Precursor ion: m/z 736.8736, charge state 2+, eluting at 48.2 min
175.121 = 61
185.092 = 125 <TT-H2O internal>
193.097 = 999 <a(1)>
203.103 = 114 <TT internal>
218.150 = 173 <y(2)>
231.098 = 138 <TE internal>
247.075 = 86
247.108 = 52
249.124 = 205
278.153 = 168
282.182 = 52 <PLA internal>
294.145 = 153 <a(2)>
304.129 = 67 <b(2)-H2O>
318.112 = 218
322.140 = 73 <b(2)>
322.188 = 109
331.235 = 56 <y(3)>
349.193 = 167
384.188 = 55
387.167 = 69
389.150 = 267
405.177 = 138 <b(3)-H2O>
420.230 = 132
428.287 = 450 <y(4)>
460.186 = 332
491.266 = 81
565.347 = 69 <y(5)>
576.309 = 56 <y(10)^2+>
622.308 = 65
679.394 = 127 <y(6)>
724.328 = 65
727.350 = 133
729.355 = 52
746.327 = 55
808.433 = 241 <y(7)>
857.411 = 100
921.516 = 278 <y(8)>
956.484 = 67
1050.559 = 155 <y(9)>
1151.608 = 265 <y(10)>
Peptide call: [Carbamidomethyl]-YTTELENHPLAK
Chance of being right: 70%
Other possibilities: -
Measured neutral mass: 1471.733 Da

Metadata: Origin (species): Bombyx mori. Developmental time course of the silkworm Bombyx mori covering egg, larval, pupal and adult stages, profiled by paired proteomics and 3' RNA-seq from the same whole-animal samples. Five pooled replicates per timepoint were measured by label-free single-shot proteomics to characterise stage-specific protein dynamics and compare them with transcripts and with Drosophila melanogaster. Recorded for this sample: material: whole animal; time: egg, freshly laid (white); stage: egg. The protein sample was treated with trypsin for digestion. Fragment spectra were generated by HCD and measured on Orbitrap Exploris 480.